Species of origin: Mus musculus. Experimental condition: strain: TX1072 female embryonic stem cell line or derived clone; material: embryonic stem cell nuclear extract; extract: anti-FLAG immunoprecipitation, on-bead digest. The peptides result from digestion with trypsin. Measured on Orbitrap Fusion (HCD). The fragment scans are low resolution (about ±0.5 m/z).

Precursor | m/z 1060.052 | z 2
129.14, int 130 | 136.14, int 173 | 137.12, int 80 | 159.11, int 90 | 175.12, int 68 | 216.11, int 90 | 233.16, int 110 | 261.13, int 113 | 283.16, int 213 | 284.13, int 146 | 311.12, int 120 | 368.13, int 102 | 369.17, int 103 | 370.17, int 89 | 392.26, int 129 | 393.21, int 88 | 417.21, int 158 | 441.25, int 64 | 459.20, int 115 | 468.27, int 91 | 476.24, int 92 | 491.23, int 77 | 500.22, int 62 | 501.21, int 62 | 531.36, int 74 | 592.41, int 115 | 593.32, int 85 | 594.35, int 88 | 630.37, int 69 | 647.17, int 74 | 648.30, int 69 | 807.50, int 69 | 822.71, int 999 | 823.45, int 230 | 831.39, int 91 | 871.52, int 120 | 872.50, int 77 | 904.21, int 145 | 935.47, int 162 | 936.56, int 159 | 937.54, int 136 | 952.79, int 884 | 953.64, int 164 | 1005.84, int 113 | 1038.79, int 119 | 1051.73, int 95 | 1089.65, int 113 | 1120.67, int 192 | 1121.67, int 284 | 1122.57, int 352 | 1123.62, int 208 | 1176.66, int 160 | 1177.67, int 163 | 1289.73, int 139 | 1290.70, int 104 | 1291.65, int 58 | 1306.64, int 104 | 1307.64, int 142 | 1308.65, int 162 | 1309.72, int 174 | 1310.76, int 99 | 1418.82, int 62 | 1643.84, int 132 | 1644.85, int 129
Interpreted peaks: 136.14 = imm Y, 159.11 = imm W, 175.12 = y1, 216.11 = b2, 459.20 = b4-NH3, 476.24 = b4, 531.36 = y4, 822.71 = y16++, 871.52 = y8, 872.50 = y8 13C, 904.21 = y17++, 952.79 = y18++, 1089.65 = y10, 1176.66 = y11, 1289.73 = y12, 1290.70 = y12 13C, 1418.82 = y13, 1643.84 = y16, 1644.85 = y16 13C
Peptide call: SKPYPGAELSSMGAIVWAVR
Estimated probability: 99%
PTMs: none; Formula: C96H151N25O27S; Theoretical neutral mass: 2118.0932 Da; Intensity explained: 40%; Backbone bonds with an ion: 10 of 19; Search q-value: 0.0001; Protein's organism: Mus musculus; Precursor neutral mass: 2118.089 Da